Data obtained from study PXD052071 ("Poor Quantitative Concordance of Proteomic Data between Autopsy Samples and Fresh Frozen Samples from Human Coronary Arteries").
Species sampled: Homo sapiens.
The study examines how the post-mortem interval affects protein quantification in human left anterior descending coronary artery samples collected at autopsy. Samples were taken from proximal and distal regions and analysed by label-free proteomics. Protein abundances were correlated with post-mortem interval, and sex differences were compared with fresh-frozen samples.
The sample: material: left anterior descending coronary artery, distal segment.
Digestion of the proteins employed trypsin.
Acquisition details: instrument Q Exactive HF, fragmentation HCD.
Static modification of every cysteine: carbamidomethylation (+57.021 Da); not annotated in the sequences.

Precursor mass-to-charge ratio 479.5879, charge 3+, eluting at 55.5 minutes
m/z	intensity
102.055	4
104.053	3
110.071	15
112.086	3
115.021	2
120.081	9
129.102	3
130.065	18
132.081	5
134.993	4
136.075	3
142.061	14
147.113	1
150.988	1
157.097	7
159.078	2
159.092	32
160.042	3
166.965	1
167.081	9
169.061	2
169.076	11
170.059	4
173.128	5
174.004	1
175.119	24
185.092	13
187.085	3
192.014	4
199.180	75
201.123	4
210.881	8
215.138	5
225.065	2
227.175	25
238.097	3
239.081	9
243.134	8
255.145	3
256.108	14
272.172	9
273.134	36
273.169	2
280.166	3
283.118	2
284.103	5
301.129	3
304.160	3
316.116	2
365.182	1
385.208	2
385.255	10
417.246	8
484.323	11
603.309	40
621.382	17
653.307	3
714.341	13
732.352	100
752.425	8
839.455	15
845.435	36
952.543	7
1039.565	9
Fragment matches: 175.119: y1, 272.172: y2, 385.255: y3, 484.323: y4, 621.382: y5, 752.425: y6, 839.455: y7, 952.543: y8, 1039.565: y9, 301.129: b2, 255.145: y2-NH3, 283.118: b2-H2O, 284.103: b2-NH3, 273.134: a2, 385.208: PSLS internal, 653.307: PSLSMH internal, 104.053: imm M, 110.071: imm H, 112.086: imm R-NH3, 159.092: imm W
Assignment: NWPSLSMHVLPR
Chance of being right: 98%
Mods: none
Molecular formula: C65H101N19O16S
Error: +1.7 ppm
Explained intensity: 31%
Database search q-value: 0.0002
Protein: Laminin subunit alpha-5 (LAMA5, O15230)
Location: 3362-3373
Species: Homo sapiens
Precursor neutral mass: 1435.742 Da
Order taken from the database: N1-W2